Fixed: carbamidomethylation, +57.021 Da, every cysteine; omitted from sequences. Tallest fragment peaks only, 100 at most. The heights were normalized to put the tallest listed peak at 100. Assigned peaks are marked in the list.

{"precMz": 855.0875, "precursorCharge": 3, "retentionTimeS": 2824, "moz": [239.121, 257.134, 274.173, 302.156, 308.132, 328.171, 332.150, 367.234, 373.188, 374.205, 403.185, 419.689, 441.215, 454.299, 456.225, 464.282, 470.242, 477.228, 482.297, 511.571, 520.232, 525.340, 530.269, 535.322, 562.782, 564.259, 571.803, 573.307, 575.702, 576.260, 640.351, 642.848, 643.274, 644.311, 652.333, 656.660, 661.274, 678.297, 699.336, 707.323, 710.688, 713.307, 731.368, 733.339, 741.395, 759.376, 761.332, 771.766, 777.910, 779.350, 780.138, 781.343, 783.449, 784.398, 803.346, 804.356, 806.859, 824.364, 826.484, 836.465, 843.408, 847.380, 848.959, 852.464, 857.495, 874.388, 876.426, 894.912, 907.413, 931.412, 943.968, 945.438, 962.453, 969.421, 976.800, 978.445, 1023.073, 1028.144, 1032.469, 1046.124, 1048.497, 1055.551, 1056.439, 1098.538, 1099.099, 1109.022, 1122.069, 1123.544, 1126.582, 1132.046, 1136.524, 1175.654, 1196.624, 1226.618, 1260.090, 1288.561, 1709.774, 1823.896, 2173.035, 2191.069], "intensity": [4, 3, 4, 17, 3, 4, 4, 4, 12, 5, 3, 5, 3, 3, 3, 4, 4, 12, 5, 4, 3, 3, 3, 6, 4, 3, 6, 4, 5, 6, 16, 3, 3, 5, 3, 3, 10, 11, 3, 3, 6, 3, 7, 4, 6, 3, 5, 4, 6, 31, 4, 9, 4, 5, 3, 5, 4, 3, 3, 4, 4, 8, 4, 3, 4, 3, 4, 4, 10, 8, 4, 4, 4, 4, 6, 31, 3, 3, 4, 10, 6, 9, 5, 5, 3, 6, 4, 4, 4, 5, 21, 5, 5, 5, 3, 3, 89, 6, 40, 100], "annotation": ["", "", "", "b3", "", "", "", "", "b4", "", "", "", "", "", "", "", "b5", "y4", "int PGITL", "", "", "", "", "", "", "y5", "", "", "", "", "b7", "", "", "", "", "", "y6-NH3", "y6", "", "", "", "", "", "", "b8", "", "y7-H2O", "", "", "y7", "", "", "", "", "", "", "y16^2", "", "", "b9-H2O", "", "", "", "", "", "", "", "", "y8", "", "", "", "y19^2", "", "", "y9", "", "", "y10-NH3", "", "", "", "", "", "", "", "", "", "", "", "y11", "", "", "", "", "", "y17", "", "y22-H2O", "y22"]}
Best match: GMLAPGITLPGSFGQSAAQTNSGNMR, probability 99%
PTMs: none
Explained intensity: 56%
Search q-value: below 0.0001

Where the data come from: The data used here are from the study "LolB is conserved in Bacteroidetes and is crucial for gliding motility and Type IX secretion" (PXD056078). The sample derives from Flavobacterium johnsoniae. Digested with trypsin. Acquisition instrument: timsTOF Pro.